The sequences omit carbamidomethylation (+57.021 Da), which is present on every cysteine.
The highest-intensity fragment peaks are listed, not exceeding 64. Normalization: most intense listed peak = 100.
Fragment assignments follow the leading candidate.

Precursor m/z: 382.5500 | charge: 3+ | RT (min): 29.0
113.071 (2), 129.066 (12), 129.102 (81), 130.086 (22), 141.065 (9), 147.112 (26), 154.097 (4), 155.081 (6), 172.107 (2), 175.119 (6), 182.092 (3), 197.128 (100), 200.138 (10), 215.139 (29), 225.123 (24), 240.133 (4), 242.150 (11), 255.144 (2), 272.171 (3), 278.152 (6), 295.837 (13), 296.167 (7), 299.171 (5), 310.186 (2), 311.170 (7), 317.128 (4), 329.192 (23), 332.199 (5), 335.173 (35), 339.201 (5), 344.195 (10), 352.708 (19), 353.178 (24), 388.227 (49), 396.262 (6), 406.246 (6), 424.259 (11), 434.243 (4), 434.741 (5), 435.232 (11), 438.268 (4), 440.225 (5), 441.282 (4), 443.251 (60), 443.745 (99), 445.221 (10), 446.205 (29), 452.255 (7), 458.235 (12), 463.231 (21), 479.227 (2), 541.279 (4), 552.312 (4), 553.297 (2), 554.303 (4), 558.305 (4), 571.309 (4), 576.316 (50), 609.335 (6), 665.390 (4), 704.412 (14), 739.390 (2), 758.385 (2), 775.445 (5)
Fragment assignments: y1 +K 147.112, y2 +M 278.152, y3 +G 335.173, y4 +Q 463.231, y5 +I 576.316, y6 +K 704.412, y6^2 352.708, y7 +A 775.445, y7^2 388.227, y8^2 +Q 452.255, y1-H2O 129.102, y1-NH3 130.086, y4-H2O 445.221, y4-NH3 446.205, y6-NH3^2 344.195, y8-NH3^2 443.745, b2-H2O 225.123, b3-H2O 353.178, b5-H2O 552.312, b5-NH3 553.297, b6-H2O 665.390, a2 215.139, int AK 200.138, int LQ 242.150, int IQG 299.171, int QGM 317.128, int LQAK 441.282
Peptide candidates:
1) ELQAKIQGMK 99%
Intensity explained: 62%
Cleavages seen: 8 of 9
From protein: Deubiquitinase OTUD6B (OTUD6B, Q8N6M0)
Location: 25-34
Neutral mass: 1144.628 Da

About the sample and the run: Origin (species): Homo sapiens. The enzyme used for digestion was trypsin. How were the ions fragmented? By HCD.